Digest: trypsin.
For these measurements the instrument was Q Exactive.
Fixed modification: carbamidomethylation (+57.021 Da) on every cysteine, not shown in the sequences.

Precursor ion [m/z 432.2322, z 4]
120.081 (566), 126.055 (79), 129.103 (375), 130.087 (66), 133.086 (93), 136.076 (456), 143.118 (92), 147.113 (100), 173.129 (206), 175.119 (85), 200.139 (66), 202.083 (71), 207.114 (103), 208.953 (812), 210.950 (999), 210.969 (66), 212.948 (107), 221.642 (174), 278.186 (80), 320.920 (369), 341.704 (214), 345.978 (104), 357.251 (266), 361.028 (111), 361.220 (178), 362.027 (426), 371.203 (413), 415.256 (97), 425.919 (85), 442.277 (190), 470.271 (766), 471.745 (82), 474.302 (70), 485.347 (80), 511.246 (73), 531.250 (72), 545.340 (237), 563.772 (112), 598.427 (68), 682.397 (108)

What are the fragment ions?
175.119 = y1 +R, 361.220 = y3 +VS, 474.302 = y4 +I, 545.340 = y5 +A, 682.397 = y6 +H, 341.704 = y6++, 471.745 = y8++ +ME, 371.203 = b3 +VRD, 470.271 = b4 +V, 563.772 = y10-NH3++, 120.081 = b2-NH3++, 442.277 = a4

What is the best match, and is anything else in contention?
1. VRDVINSMEHAIVSR, 99%